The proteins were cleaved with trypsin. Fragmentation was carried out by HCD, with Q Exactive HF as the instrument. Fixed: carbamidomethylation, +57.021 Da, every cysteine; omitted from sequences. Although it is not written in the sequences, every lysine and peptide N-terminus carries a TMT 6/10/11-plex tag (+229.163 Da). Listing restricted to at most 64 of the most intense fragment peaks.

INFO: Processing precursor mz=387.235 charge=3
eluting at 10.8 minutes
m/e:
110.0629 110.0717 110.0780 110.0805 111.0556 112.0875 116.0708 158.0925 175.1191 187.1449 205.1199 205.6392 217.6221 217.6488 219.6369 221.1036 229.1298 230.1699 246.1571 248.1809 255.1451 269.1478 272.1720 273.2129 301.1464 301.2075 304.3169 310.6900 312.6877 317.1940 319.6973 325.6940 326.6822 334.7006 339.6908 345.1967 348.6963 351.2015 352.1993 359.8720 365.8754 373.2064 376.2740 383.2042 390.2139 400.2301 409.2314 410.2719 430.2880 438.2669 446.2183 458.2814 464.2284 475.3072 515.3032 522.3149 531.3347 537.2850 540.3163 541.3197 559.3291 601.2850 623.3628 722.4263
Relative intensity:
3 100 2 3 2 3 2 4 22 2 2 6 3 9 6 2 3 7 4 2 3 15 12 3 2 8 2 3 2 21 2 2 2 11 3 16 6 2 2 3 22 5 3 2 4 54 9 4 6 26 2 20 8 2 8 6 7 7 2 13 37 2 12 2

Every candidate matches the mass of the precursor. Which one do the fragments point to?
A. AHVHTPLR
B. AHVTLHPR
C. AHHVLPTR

B
The b and y ions that match come to 6 for A, 11 for B and 5 for C.

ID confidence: 0.99
Fragment ions:
ion	m/z
immonium H	110.07
immonium R-NH3	112.09
y1-NH3	158.09
y1	175.12
y3^2+	205.12
b2^2+	219.64
cleaved tag	230.17
y2-NH3	255.15
y2	272.17
a1	273.21
b1	301.21
b4-H2O^2+	310.69
b4^2+	319.70
int. TLH	352.20
y3	409.23
a2	410.27
b2	438.27
y4	522.31
y5	623.36
y6	722.43